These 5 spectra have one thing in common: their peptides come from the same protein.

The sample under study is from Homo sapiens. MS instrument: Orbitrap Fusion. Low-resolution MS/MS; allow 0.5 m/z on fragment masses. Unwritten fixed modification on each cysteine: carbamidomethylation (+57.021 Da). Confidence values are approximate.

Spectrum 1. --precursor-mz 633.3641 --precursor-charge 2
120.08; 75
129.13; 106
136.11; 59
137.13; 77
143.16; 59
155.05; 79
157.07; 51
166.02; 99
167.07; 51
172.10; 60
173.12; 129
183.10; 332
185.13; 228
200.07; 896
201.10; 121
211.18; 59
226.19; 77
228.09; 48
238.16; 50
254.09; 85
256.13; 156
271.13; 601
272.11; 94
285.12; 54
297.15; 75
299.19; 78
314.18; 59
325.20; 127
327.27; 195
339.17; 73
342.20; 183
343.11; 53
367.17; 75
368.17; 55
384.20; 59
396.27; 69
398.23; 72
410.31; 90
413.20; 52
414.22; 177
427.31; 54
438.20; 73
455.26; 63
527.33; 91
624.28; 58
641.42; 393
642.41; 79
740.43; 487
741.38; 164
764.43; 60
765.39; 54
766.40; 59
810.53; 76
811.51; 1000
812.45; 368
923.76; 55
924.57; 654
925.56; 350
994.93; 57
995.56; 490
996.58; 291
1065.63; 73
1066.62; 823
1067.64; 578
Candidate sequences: {"AQAALAVNISAAR(+10.01)": "99%"}
Peaks accounted for: 185.13 -> y1; 256.13 -> y2; 327.27 -> y3; 414.22 -> y4; 527.33 -> y5; 641.42 -> y6; 740.43 -> y7; 811.51 -> y8; 924.57 -> y9; 995.56 -> y10; 1066.62 -> y11; 200.07 -> b2; 271.13 -> b3; 342.20 -> b4; 455.26 -> b5; 238.16 -> y2-H2O; 396.27 -> y4-H2O; 183.10 -> b2-NH3; 254.09 -> b3-NH3; 325.20 -> b4-NH3; 438.20 -> b5-NH3; 172.10 -> a2; 314.18 -> a4; 427.31 -> a5; 642.41 -> y6 isotope; 741.38 -> y7 isotope; 812.45 -> y8 isotope; 925.56 -> y9 isotope; 996.58 -> y10 isotope; 1067.64 -> y11 isotope

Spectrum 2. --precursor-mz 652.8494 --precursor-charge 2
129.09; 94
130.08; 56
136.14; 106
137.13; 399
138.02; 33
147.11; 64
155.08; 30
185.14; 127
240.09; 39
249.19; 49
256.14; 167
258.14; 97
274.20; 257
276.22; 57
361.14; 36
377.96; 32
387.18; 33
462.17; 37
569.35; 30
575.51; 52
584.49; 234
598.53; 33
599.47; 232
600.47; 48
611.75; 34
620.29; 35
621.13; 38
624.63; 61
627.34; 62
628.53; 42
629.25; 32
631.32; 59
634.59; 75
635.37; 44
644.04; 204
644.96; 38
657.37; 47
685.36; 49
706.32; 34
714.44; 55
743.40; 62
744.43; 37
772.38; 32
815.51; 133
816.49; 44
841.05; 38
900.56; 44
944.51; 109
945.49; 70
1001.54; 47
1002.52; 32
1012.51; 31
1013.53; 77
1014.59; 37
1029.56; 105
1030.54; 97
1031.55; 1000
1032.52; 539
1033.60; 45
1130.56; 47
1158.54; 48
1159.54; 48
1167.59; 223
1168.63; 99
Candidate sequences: {"HK(+8.01)SETDTSLIR(+10.01)": "99%"}
Peaks accounted for: 185.14 -> y1; 599.47 -> y5; 714.44 -> y6; 815.51 -> y7; 944.51 -> y8; 1031.55 -> y9; 1167.59 -> y10; 584.49 -> y10^2+; 274.20 -> b2; 361.14 -> b3; 706.32 -> b6; 1013.53 -> y9-H2O; 256.14 -> b2-H2O; 644.04 -> precursor-H2O^2+; 600.47 -> y5 isotope; 816.49 -> y7 isotope; 945.49 -> y8 isotope; 1032.52 -> y9 isotope; 1168.63 -> y10 isotope

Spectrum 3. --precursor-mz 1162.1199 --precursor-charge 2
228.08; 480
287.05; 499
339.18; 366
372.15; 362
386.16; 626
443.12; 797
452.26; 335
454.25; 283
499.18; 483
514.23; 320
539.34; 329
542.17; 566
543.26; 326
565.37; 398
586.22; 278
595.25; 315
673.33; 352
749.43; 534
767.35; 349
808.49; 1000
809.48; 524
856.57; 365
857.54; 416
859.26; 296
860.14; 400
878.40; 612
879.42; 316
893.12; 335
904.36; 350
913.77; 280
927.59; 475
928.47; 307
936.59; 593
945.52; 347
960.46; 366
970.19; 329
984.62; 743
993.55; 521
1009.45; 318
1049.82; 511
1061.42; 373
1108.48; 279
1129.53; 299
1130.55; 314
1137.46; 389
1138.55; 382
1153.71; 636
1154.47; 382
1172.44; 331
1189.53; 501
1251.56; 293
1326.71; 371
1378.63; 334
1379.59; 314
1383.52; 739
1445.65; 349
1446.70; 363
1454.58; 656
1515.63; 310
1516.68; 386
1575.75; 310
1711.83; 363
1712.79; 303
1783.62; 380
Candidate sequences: {"DGNVLLHEMQIQHPTASLIAK(+8.01)": "99%"}
Peaks accounted for: 339.18 -> y3; 452.26 -> y4; 539.34 -> y5; 808.49 -> y8; 945.52 -> y9; 1445.65 -> y13; 1711.83 -> y15; 856.57 -> y15^2+; 287.05 -> b3; 386.16 -> b4; 499.18 -> b5; 749.43 -> b7; 878.40 -> b8; 1009.45 -> b9; 1137.46 -> b10; 1378.63 -> b12; 1515.63 -> b13; 857.54 -> b15^2+; 936.59 -> b17^2+; 595.25 -> b6-NH3; 809.48 -> y8 isotope; 879.42 -> b8 isotope; 1379.59 -> b12 isotope; 1446.70 -> y13 isotope; 1712.79 -> y15 isotope

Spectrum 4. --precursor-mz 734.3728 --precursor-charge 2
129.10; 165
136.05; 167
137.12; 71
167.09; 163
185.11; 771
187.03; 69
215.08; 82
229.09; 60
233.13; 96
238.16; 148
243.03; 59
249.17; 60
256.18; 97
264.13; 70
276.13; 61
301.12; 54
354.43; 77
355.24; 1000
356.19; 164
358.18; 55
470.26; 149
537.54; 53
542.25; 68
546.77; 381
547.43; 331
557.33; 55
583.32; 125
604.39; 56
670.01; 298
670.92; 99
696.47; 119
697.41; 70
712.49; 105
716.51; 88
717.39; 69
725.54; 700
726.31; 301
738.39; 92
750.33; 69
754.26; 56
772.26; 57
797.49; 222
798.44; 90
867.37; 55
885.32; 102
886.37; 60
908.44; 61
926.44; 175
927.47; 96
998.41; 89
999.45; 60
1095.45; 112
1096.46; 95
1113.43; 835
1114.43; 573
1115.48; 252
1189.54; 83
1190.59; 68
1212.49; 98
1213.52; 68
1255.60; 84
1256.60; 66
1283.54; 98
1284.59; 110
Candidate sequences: {"EMDR(+10.01)ETLIDVAR(+10.01)": "99%"}
Peaks accounted for: 185.11 -> y1; 256.18 -> y2; 355.24 -> y3; 470.26 -> y4; 583.32 -> y5; 696.47 -> y6; 797.49 -> y7; 926.44 -> y8; 546.77 -> y9^2+; 604.39 -> y10^2+; 670.01 -> y11^2+; 542.25 -> b4; 772.26 -> b6; 885.32 -> b7; 998.41 -> b8; 1113.43 -> b9; 557.33 -> b9^2+; 1212.49 -> b10; 1283.54 -> b11; 167.09 -> y1-H2O; 238.16 -> y2-H2O; 908.44 -> y8-H2O; 1189.54 -> y10-H2O; 243.03 -> b2-H2O; 358.18 -> b3-H2O; 754.26 -> b6-H2O; 867.37 -> b7-H2O; 1095.45 -> b9-H2O; 233.13 -> a2; 1255.60 -> a11; 725.54 -> precursor-H2O^2+; 356.19 -> y3 isotope; 697.41 -> y6 isotope; 798.44 -> y7 isotope; 886.37 -> b7 isotope; 927.47 -> y8 isotope; 999.45 -> b8 isotope; 1114.43 -> b9 isotope; 1213.52 -> b10 isotope

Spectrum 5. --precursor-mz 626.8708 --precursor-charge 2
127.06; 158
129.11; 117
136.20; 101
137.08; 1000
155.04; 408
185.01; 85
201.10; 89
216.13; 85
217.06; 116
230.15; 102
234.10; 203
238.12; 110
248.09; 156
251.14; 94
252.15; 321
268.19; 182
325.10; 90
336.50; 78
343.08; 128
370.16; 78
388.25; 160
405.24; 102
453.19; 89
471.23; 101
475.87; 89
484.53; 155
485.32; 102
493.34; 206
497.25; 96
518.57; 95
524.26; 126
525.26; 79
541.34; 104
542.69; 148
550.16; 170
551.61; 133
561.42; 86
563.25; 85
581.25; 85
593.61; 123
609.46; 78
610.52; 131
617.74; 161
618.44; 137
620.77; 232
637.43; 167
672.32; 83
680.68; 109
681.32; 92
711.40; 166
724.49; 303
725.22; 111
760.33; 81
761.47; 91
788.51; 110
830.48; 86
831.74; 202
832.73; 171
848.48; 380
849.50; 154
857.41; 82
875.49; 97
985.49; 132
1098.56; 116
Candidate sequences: {"GPNK(+8.01)HTLTQIK(+8.01)": "99%"}
Peaks accounted for: 268.19 -> y2; 497.25 -> y4; 610.52 -> y5; 711.40 -> y6; 848.48 -> y7; 405.24 -> b4; 857.41 -> b8; 985.49 -> b9; 830.48 -> y7-H2O; 252.15 -> b3-NH3; 388.25 -> b4-NH3; 524.26 -> b5-H2O; 127.06 -> a2; 137.08 -> b2-H2O or y1-H2O; 155.04 -> b2 or y1; 251.14 -> y2-NH3 or b3-H2O; 1098.56 -> b10 or y9; 617.74 -> precursor-H2O^2+; 849.50 -> y7 isotope

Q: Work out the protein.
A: T-complex protein 1 subunit zeta (CCT6A, P40227).

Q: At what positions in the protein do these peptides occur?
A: AQAALAVNISAAR (16-28), DGNVLLHEMQIQHPTASLIAK (59-79), EMDRETLIDVAR (142-153), HKSETDTSLIR (198-208), GPNKHTLTQIK (378-388).

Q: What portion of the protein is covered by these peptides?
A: 13% (68 of 531 residues).